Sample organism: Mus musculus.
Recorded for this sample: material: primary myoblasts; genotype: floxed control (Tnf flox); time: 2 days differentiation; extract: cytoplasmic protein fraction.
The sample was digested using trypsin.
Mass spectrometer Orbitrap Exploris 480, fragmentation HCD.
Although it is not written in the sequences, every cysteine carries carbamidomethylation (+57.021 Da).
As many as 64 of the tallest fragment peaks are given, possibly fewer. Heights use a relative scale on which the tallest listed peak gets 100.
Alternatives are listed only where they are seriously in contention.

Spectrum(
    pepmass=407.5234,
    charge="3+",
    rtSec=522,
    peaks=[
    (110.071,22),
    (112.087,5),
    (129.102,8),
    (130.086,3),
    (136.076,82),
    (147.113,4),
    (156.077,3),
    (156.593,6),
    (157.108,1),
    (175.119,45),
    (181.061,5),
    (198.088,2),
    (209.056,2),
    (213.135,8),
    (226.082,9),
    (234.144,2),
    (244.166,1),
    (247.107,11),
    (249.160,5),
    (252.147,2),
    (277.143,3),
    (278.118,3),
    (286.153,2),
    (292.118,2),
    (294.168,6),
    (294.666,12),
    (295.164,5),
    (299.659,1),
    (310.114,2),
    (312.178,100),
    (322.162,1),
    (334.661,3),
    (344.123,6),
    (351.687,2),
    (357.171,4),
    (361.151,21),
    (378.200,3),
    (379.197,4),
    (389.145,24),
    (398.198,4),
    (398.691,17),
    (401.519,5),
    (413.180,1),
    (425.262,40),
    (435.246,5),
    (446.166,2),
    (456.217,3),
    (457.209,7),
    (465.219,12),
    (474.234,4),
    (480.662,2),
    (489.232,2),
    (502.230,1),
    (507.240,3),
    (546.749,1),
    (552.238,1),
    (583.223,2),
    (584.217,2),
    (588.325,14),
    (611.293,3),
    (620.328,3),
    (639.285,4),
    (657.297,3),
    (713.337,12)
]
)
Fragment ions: 147.113 -> y1, 234.144 -> y2, 378.200 -> y4, 507.240 -> y5, 620.328 -> y6, 379.197 -> y7^2, 465.219 -> y9^2, 546.749 -> y10^2, 129.102 -> y1-18, 130.086 -> y1-17, 489.232 -> y5-18, 456.217 -> y9-18^2, 446.166 -> b4-18, 583.223 -> b5-18, 584.217 -> b5-17, 292.118 -> b5-18^2, 413.180 -> b7-18^2, 401.519 -> precursor-18^3, 310.114 -> GDH internal, 110.071 -> H immonium, 136.076 -> Y immonium
Potential peptides:
  QYGDHLEGSSK, confident, 99%
Modified residues: none; Elemental formula: C51H77N15O20; Calculated monoisotopic mass: 1219.5469 Da; Precursor mass error: +1.2 ppm; Share of listed intensity explained: 29%; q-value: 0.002; From protein: Tripartite motif-containing protein 54 (Trim54, Q9ERP3); Measured neutral mass: 1219.548 Da